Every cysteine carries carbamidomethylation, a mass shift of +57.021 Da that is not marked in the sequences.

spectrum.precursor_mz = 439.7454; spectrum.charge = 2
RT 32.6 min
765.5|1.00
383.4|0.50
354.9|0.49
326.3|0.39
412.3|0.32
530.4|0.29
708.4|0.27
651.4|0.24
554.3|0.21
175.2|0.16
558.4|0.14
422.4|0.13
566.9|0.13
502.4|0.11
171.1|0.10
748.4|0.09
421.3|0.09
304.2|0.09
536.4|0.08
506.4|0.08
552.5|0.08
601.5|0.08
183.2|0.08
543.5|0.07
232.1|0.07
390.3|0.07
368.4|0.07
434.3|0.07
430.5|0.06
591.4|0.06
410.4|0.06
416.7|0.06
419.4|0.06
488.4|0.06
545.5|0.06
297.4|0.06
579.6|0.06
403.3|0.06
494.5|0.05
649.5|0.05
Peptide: LGGPIHER
Estimated confidence: 99%
Precursor mass error: -0.9 ppm; Share of listed intensity explained: 58%; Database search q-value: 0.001; Organism: Pogona vitticeps; Observed mass: 877.476 Da; Residues whose order the peaks leave open: I5-H6
Peak identities: 765.5 y7; 383.4 y7^2+; 354.9 y6^2+; 326.3 y5^2+; 708.4 y6; 651.4 y5; 554.3 y4; 175.2 y1; 171.1 b2; 748.4 y7-17; 304.2 y2; 410.4 a5

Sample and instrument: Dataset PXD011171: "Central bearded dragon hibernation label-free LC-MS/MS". Species: Pogona vitticeps. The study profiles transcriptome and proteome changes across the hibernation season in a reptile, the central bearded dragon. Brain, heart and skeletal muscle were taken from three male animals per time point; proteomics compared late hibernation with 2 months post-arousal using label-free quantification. Digestion was done with trypsin. Tandem mass spectra were obtained on Orbitrap Fusion Lumos. Expect fragment mass errors of up to 0.5 m/z.